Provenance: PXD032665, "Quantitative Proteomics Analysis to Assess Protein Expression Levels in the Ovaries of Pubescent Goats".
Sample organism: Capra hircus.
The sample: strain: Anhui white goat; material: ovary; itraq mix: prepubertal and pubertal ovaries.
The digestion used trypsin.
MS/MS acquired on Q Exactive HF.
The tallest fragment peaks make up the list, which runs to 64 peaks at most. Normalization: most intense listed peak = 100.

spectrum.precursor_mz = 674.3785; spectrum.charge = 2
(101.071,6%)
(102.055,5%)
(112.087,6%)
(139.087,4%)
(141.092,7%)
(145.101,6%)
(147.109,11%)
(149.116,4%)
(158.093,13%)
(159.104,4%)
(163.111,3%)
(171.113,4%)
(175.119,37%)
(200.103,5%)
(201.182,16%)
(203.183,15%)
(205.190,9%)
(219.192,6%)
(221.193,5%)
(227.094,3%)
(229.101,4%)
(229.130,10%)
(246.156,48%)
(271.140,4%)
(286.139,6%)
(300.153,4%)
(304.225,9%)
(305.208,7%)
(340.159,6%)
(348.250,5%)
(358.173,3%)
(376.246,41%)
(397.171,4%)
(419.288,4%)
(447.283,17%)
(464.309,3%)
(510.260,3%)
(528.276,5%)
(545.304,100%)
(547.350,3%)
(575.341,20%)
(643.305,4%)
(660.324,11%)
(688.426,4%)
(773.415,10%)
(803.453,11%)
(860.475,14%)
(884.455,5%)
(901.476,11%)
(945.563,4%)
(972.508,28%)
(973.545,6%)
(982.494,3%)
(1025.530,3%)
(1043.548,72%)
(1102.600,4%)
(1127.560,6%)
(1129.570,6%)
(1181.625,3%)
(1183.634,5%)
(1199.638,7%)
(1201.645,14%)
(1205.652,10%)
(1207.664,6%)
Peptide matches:
- [+304.2054]-AAQLDGLEAR (confidence 99%)
Calculated mass: 1346.7461 Da; Precursor mass error: -2.7 ppm; Intensity explained: 63%; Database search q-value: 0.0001; Stretches of unproven order: none
Explained peaks:
(101.071,6%) [immonium Q]
(102.055,5%) [immonium E]
(112.087,6%) [immonium R-NH3]
(139.087,4%) [?]
(141.092,7%) [?]
(145.101,6%) [?]
(147.109,11%) [?]
(149.116,4%) [?]
(158.093,13%) [y1-NH3]
(159.104,4%) [?]
(163.111,3%) [?]
(171.113,4%) [GL internal]
(175.119,37%) [y1]
(200.103,5%) [AQ internal]
(201.182,16%) [?]
(203.183,15%) [?]
(205.190,9%) [?]
(219.192,6%) [?]
(221.193,5%) [?]
(227.094,3%) [?]
(229.101,4%) [?]
(229.130,10%) [y2-NH3]
(246.156,48%) [y2]
(271.140,4%) [?]
(286.139,6%) [LDG internal]
(300.153,4%) [GLE internal]
(304.225,9%) [?]
(305.208,7%) [?]
(340.159,6%) [?]
(348.250,5%) [a1]
(358.173,3%) [y3-NH3]
(376.246,41%) [b1]
(397.171,4%) [?]
(419.288,4%) [a2]
(447.283,17%) [b2]
(464.309,3%) [?]
(510.260,3%) [?]
(528.276,5%) [y5-NH3]
(545.304,100%) [y5]
(547.350,3%) [a3]
(575.341,20%) [b3]
(643.305,4%) [y6-NH3]
(660.324,11%) [y6]
(688.426,4%) [b4]
(773.415,10%) [y7]
(803.453,11%) [b5]
(860.475,14%) [b6]
(884.455,5%) [y8-NH3]
(901.476,11%) [y8]
(945.563,4%) [a7]
(972.508,28%) [y9]
(973.545,6%) [b7]
(982.494,3%) [?]
(1025.530,3%) [?]
(1043.548,72%) [?]
(1102.600,4%) [b8]
(1127.560,6%) [?]
(1129.570,6%) [?]
(1181.625,3%) [?]
(1183.634,5%) [?]
(1199.638,7%) [?]
(1201.645,14%) [?]
(1205.652,10%) [?]
(1207.664,6%) [?]